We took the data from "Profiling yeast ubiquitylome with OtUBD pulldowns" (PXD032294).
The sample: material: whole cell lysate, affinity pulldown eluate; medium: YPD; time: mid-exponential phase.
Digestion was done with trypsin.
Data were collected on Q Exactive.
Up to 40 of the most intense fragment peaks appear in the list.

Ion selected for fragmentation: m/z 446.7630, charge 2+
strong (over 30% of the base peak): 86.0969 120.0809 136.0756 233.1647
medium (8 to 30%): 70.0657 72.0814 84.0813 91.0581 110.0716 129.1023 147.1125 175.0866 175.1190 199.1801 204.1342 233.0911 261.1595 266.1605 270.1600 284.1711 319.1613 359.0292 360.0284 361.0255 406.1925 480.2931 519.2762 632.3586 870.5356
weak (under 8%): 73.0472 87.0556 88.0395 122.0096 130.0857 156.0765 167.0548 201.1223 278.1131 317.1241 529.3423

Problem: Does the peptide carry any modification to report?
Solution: Yes, the peptide bears deamidation on N6.

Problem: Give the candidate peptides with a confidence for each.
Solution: {"LFLISN(deam)GK": "99%"}

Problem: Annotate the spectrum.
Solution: immonium L/I 86.0969, immonium F 120.0809, a2+ 233.1647, y4+ 406.1925, b2+ 261.1595, y6+ 632.3586, y1-H2O+ 129.1023, immonium K-NH3 84.0813, y2+ 204.1342, y1+ 147.1125, y3+ 319.1613, y5+ 519.2762, internal-IS 201.1223, y1-NH3+ 130.0857

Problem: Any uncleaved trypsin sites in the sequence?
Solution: Zero missed sites.